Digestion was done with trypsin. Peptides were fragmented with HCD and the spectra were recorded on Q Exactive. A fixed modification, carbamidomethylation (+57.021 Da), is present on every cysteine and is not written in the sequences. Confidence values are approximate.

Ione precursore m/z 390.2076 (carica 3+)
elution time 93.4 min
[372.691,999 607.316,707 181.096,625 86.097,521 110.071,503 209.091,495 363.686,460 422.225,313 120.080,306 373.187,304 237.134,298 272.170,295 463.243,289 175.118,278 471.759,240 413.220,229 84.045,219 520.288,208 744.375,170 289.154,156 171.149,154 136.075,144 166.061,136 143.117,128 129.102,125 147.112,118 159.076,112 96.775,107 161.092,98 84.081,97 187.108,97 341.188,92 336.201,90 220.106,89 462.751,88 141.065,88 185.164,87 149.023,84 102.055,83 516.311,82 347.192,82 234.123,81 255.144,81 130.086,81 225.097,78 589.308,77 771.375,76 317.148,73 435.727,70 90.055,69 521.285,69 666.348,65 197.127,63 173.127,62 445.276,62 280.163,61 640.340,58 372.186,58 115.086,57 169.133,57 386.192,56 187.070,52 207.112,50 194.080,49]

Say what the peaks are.
175.118 (y(1)), 272.170 (y(2)), 520.288 (y(4)), 607.316 (y(5)), 744.375 (y(6)), 372.691 (y(6)++), 422.225 (y(7)++), 471.759 (y(8)++), 347.192 (y(9)+++), 255.144 (y(2)-NH3), 589.308 (y(5)-H2O), 363.686 (y(6)-H2O++), 413.220 (y(7)-H2O++), 462.751 (y(8)-H2O++), 463.243 (y(8)-NH3++), 209.091 (b(2)-H2O), 102.055 (a(1)), 169.133 (internal PV-CO), 197.127 (internal PV), 225.097 (internal HS), 237.134 (internal VH), 336.201 (internal VVH), 84.045 (immonium E-H2O), 110.071 (immonium H), 120.080 (immonium F)

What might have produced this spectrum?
{"EPVVHSFTPR": "very high"}